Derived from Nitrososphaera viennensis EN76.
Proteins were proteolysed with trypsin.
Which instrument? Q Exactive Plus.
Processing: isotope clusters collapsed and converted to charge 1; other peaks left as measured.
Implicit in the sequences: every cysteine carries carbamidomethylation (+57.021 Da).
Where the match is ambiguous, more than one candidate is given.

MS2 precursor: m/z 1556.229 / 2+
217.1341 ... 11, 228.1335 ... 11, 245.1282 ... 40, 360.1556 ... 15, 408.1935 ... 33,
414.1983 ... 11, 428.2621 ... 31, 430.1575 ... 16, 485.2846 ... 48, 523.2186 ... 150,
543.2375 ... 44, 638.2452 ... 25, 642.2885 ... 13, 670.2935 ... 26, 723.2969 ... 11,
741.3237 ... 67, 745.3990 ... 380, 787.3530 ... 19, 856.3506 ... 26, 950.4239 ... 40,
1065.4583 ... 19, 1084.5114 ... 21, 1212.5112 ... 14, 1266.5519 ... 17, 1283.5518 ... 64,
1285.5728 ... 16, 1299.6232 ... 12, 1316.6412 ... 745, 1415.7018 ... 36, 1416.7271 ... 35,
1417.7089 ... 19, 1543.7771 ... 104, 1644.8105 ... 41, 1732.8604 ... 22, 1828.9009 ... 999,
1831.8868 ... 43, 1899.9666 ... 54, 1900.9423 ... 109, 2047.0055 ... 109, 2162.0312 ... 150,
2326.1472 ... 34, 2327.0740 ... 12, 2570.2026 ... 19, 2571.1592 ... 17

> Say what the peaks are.
428.2621  y4
485.2846  y5 +G
745.3990  y7 +PY
1316.6412  y12
1415.7018  y13 +V
1543.7771  y15 +GA
1644.8105  y16 +T
1828.9009  y18 +PS
1899.9666  y19 +A
2047.0055  y20 +F
2162.0312  y21 +D
228.1335  b2 +IN
543.2375  b5 +AED
787.3530  b7 +PF
950.4239  b8 +Y
1065.4583  b9 +D
1212.5112  b10 +F
1283.5518  b11 +A
1299.6232  y12-17
1266.5519  b11-17
217.1341  internal PF-28
245.1282  internal PF
360.1556  internal DPF
408.1935  internal PFY
414.1983  internal PSTGA
430.1575  internal NAED
523.2186  internal DPFY
741.3237  internal PFYDFA

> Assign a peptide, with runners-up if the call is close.
INAEDPFYDFAPSTGAVPSCNIPYGPGVR (prob. 0.98)

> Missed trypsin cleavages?
No missed cleavages.

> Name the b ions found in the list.
b2, b5, b7, b8, b9, b10 and b11.